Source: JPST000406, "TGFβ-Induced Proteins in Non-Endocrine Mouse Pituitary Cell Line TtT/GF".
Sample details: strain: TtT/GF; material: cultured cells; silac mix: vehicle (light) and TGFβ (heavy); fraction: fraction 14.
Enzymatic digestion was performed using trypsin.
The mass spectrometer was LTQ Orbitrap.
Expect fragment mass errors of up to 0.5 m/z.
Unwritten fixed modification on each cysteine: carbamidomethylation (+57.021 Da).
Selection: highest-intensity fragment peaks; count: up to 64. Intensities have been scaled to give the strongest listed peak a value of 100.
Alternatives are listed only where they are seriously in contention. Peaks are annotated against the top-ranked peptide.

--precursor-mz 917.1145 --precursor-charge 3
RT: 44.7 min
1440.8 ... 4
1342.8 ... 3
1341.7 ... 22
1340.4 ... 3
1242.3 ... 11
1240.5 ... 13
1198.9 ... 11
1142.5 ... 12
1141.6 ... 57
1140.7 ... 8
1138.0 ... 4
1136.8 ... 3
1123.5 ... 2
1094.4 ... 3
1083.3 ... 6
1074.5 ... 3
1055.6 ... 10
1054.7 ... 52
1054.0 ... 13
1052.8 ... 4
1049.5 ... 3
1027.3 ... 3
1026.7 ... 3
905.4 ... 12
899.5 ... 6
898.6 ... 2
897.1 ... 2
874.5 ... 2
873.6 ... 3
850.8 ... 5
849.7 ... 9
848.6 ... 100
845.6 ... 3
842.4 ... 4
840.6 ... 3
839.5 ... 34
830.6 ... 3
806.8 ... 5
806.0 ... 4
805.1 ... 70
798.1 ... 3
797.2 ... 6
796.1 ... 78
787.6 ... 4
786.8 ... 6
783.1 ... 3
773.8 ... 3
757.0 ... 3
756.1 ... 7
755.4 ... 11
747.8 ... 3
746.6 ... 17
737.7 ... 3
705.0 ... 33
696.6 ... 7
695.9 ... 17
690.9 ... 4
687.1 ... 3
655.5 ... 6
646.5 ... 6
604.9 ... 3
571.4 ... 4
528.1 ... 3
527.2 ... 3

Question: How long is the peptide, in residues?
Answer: A total of 27 residues.

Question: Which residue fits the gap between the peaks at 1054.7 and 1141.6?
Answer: The separation is 86.9, consistent with serine (S) at residue mass 87.0.

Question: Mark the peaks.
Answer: 842.4 = y9+, 1054.7 = y11+ +PD, 1141.6 = y12+ +S, 1240.5 = y13+ +V, 1341.7 = y14+ +T, 1440.8 = y15+ +V, 1094.4 = b10+, 705.0 = b13++ +NTV, 755.4 = b14++ +T, 805.1 = b15++ +V, 848.6 = b16++ +S, 897.1 = b17++ +P, 1026.7 = b20++ +DGS, 1242.3 = b24++, 1123.5 = y12-H2O+, 695.9 = b13-H2O++, 746.6 = b14-H2O++, 796.1 = b15-H2O++, 839.5 = b16-H2O++ or y25-H2O+++, 1198.9 = b23++ or y24++, 1055.6 = y11+ isotope, 1342.8 = y14+ isotope

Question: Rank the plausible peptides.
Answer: TNHIGHTGYLNTVTVSPDGSLCASGGK(+6)
Estimated probability: 99%

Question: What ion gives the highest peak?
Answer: Assignment for m/z 848.6: b16++, i.e. the first 16 residues (TNHIGHTGYLNTVTVS), charge 2+.

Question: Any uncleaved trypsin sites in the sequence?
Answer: Count: 0.